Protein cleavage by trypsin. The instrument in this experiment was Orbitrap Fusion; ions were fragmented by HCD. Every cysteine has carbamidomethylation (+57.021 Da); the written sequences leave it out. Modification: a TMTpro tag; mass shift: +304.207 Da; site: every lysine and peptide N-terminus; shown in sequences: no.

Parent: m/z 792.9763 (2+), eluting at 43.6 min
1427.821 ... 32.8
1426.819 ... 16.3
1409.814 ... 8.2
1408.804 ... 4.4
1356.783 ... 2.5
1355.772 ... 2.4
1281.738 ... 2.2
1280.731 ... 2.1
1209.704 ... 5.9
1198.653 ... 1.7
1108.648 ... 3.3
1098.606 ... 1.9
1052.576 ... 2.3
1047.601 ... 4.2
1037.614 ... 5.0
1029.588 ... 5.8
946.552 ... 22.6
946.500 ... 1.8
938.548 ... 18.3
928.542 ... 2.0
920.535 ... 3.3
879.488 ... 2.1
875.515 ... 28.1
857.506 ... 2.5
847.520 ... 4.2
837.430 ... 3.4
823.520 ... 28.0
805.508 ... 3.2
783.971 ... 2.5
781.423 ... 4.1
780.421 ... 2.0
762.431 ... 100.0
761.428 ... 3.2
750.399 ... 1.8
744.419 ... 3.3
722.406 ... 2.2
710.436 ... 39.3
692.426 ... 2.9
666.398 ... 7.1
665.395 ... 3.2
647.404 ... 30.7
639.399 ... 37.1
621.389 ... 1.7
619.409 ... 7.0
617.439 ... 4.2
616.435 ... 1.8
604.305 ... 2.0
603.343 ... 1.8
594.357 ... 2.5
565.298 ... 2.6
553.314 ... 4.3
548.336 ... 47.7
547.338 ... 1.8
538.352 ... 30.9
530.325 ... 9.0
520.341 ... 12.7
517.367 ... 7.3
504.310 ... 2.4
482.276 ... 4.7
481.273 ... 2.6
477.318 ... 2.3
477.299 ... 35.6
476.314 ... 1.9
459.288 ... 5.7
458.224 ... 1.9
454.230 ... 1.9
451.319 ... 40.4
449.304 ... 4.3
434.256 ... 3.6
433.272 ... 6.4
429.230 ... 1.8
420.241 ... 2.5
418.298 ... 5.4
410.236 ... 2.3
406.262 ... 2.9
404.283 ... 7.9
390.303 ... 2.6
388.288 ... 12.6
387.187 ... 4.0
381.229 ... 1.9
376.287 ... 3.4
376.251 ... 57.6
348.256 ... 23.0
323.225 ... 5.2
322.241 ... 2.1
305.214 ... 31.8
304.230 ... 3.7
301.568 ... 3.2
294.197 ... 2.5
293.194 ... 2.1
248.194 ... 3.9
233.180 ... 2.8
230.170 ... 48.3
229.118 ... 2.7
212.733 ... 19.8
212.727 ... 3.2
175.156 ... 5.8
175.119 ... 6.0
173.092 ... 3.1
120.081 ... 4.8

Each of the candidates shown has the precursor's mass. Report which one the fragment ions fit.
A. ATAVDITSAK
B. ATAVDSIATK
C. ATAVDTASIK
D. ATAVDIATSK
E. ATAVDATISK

D, peptide ATAVDIATSK. Matching b and y ions: 13 for A, 11 for B, 11 for C, 17 for D and 13 for E.

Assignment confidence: 0.99
What each peak is:
762.431,b_5
376.251,b_1
548.336,b_3
451.319,y_1
710.436,y_4
639.399,y_3
477.299,b_2
305.214,cleaved tag
538.352,y_2
647.404,b_4
875.515,b_6
823.520,y_5
348.256,a_1
946.552,b_7
938.548,y_6
520.341,a_3
530.325,b_3-H2O
619.409,a_4
1209.704,y_9
1029.588,b_8-H2O
459.288,b_2-H2O
1037.614,y_7
449.304,a_2
847.520,a_6
1047.601,b_8
387.187,internal-TAVD
744.419,b_5-H2O
920.535,y_6-H2O
1108.648,y_8
805.508,y_5-H2O
173.092,internal-TA
692.426,y_4-H2O
229.118,internal-DI
783.971,precursor-H2O^2
857.506,b_6-H2O
928.542,b_7-H2O
621.389,y_3-H2O